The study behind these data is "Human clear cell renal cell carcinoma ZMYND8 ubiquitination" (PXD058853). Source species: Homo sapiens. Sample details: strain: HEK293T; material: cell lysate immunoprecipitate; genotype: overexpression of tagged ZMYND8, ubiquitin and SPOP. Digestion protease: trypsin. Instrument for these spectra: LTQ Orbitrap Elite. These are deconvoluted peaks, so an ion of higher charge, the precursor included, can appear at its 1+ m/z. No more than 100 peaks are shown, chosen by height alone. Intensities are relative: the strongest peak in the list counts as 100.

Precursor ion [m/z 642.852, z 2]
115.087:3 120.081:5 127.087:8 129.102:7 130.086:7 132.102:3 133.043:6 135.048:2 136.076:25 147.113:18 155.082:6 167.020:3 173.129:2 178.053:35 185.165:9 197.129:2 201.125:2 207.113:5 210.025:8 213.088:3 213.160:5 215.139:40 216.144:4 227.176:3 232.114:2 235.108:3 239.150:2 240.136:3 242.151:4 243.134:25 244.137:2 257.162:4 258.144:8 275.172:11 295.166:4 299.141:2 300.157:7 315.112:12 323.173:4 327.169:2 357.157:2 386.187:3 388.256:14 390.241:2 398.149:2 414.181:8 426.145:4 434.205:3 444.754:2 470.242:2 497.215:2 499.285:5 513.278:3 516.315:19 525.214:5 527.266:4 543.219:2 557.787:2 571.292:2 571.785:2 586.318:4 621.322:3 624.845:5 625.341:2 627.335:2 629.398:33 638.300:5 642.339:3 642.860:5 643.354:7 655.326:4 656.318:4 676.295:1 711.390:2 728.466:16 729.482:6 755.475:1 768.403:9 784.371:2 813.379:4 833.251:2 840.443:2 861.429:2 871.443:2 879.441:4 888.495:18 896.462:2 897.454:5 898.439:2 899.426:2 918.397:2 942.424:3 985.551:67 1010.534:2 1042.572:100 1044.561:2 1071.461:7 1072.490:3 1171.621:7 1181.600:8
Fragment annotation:
mz,ion
147.113,y1+ +K
275.172,y2+ +Q
388.256,y3+ +I
516.315,y4+ +Q
629.398,y5+ +L
728.466,y6+ +V
888.495,y7+ +C(+57.02)
444.754,y7++
985.551,y8+ +P
1042.572,y9+ +G
1171.621,y10+ +E
586.318,y10++
243.134,b2+ +LE
300.157,b3+ +G
897.454,b8+
1010.534,b9+ +I
129.102,y1-H2O+
130.086,y1-NH3+
257.162,y2-H2O+
258.144,y2-NH3+
499.285,y4-NH3+
513.278,y9-NH3++
638.300,b6-H2O+
879.441,b8-H2O+
215.139,a2+
127.087,int. GP-CO
155.082,int. GP
185.165,int. VL-CO
213.160,int. VL
242.151,int. LQ
315.112,int. GPC(+57.02)
357.157,int. PC(+57.02)V
414.181,int. GPC(+57.02)V
470.242,int. PC(+57.02)VL
711.390,int. PC(+57.02)VLQI
133.043,imm(C(cam))
216.144,a2+ isotope
244.137,b2+ isotope
First choice: LEGPC(+57.02)VLQIQK
Est. probability: 0.99
PTMs: carbamidomethylation on C5
Theoretical neutral mass: 1283.6908 Da
Matched intensity: 66%
Precursor neutral mass: 1283.689 Da
Order not fixed by the main ion series: none